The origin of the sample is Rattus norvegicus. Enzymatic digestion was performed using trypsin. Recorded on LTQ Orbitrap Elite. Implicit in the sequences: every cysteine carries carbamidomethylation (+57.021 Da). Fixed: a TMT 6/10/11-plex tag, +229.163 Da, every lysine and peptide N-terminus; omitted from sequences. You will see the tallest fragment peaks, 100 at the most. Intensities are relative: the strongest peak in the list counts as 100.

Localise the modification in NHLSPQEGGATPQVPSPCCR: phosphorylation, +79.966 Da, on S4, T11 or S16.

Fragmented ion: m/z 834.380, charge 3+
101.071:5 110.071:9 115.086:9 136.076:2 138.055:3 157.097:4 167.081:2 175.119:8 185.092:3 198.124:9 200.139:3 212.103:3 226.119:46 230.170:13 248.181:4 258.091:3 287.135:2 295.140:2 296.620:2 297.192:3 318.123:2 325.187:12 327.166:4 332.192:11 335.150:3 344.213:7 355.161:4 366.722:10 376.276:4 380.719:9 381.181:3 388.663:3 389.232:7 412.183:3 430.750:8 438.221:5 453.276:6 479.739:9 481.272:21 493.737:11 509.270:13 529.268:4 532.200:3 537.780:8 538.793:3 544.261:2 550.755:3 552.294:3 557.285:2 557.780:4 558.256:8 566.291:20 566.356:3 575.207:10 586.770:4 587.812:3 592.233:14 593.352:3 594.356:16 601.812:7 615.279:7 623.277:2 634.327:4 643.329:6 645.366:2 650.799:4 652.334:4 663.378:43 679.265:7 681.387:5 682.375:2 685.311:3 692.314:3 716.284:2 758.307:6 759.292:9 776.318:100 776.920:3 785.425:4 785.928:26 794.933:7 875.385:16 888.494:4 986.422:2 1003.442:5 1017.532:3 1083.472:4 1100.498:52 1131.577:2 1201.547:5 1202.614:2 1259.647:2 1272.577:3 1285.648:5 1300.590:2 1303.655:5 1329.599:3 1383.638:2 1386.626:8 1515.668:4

Position of the modification: S4. Written out: NHLS[Phospho]PQEGGATPQVPSPCCR. b6(2+) at 493.737, b7(2+) at 558.256 and y13 at 1386.626 can be explained by S4 but not by T11. For y6 at 776.318, y7 at 875.385 and y9 at 1100.498, S4 gives a match and placement on S16 gives none.

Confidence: very strong
Ions assigned:
mz,ion
101.07,Q immonium
110.07,H immonium
157.10,internal PS-CO
167.08,internal PS-H2O
175.12,y1
185.09,internal PS
198.12,internal PQ-CO
226.12,internal PQ
230.17,whole tag
258.09,internal PC
287.14,internal GGAT
296.62,y4(2+)
318.12,y2-NH3
325.19,internal PQV
327.17,internal TPQ
332.19,b4-H3PO4(2+)
335.15,y2
344.21,b1
355.16,internal PQE
380.72,b5-H3PO4(2+)
381.18,b4(2+)
388.66,y6(2+)
412.18,internal PQEG
453.28,a2
481.27,b2
493.74,b6(2+)
509.27,b7-H3PO4(2+)
537.78,b8-H3PO4(2+)
550.76,y9(2+)
558.26,b7(2+)
566.29,b9-H3PO4(2+)
566.36,a3
575.21,y4-NH3
586.77,b8(2+)
592.23,y4
594.36,b3
601.81,b10-H3PO4(2+)
615.28,b9(2+)
650.80,b10(2+)
652.33,b11-H3PO4(2+)
663.38,b4-H3PO4
679.27,y5
692.31,b11-H2O(2+)
758.31,y6-H2O
759.29,y6-NH3
776.32,y6
875.39,y7
888.49,b6-H3PO4
986.42,y8-NH3
1003.44,y8
1017.53,b7-H3PO4
1083.47,y9-NH3
1100.50,y9
1131.58,b9-H3PO4
1201.55,y10
1202.61,b10-H3PO4
1272.58,y11
1300.59,b10
1303.66,b11-H3PO4
1329.60,y12
1383.64,b11-H2O
1386.63,y13
1515.67,y14